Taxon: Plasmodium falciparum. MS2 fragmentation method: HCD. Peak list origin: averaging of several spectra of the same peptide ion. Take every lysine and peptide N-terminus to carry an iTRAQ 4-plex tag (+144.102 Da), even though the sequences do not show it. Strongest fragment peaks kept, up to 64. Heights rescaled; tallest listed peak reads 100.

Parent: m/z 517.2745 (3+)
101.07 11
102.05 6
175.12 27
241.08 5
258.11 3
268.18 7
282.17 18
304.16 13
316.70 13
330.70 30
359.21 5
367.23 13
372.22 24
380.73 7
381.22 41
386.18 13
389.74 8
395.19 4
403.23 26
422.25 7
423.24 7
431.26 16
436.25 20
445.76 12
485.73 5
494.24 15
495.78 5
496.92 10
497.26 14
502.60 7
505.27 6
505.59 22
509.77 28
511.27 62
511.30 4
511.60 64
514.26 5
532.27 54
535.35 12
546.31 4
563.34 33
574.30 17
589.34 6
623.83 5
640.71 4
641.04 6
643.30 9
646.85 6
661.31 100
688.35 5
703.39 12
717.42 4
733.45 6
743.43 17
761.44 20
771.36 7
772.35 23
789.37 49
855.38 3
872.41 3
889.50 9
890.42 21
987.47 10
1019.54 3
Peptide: RYVPTQEEVER, probability 99%
Bonds covered: 8 of 10; Order not fixed by the main ion series: R1-V3
Fragment annotation: 101.07 (immonium Q), 102.05 (immonium E), 175.12 (y1), 258.11 (QE internal), 282.17 (b3^2), 304.16 (y2), 330.70 (b4^2), 372.22 (b5-H2O^2), 381.22 (b5^2), 386.18 (y6-H2O^2), 395.19 (y6^2), 403.23 (y3), 436.25 (b6-H2O^2), 485.73 (y8-NH3^2), 494.24 (y8^2), 509.77 (b7^2), 511.27 (parent-H2O^3), 511.60 (parent-NH3^3), 514.26 (y4-H2O), 532.27 (y4), 535.35 (a3), 546.31 (b3-NH3), 563.34 (b3), 574.30 (b8^2), 623.83 (b9^2), 643.30 (y5-H2O), 661.31 (y5), 688.35 (b10^2), 733.45 (a5), 743.43 (b5-H2O), 761.44 (b5), 771.36 (y6-H2O), 772.35 (y6-NH3), 789.37 (y6), 872.41 (y7-H2O), 889.50 (b6), 890.42 (y7), 987.47 (y8)